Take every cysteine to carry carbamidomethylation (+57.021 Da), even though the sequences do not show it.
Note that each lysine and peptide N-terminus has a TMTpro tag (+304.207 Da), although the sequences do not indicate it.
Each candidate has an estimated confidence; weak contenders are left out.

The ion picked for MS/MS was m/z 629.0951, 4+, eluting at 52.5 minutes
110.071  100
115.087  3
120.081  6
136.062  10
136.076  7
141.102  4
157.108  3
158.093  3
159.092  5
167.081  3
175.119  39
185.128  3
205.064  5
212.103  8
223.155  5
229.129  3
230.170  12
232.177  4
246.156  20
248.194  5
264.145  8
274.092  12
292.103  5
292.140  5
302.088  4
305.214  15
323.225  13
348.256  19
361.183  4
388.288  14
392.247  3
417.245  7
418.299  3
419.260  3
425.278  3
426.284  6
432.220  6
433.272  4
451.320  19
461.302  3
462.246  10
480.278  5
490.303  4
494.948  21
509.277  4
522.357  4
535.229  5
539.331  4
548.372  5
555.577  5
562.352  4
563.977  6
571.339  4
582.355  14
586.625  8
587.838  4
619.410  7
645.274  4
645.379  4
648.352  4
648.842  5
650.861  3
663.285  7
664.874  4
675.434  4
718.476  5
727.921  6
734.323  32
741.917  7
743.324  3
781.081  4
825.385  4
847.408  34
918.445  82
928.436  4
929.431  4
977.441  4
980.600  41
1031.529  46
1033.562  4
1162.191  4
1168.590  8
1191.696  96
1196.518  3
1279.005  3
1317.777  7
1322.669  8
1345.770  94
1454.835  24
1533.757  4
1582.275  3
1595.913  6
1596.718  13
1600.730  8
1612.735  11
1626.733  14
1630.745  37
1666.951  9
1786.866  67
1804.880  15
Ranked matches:
- NKEPNPGHLAIAQCEAR (prob. 0.99)
Modified residues: only the fixed ones | Mass error: +1.9 ppm | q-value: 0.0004 | Protein: NAD-dependent protein deacylase sirtuin-5, mitochondrial (Sirt5, Q68FX9) | Protein positions: 111-127 | Observed mass: 2512.351 Da | Residues whose order the peaks leave open: P6-G7, C14-E15
What each peak is: 110.071 -> immonium H; 1191.696 -> b5; 1345.770 -> b7; 918.445 -> y8; 1031.529 -> y9; 980.600 -> b3; 175.119 -> y1; 847.408 -> y7; 734.323 -> y6; 494.948 -> b8^3; 246.156 -> y2; 305.214 -> intact tag; 1666.951 -> b10; 212.103 -> int PN; 1322.669 -> y12; 1168.590 -> y10; 1317.777 -> a7; 663.285 -> y5; 741.917 -> b8^2; 426.284 -> b2^2; 1595.913 -> b9; 292.140 -> int PGH; 535.229 -> y4; 664.874 -> b7-NH3^2; 587.838 -> b5-NH3^2; 562.352 -> int KE; 539.331 -> b4^2; 645.274 -> y5-H2O; 1533.757 -> y14; 185.128 -> int LA; 419.260 -> b1; 158.093 -> y1-NH3; 157.108 -> y1-H2O; 229.129 -> y2-NH3

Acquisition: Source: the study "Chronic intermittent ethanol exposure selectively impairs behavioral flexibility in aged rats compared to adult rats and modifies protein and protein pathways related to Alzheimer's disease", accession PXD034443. Sample source (organism): Rattus norvegicus. Conditions of this sample: material: hippocampus; time: aged (70 weeks old at start); extract: phosphopeptide enrichment; tmt mix: ethanol gavage and water gavage rats; fraction: 4. For digestion, trypsin was used. The mass spectrometer was Q Exactive HF.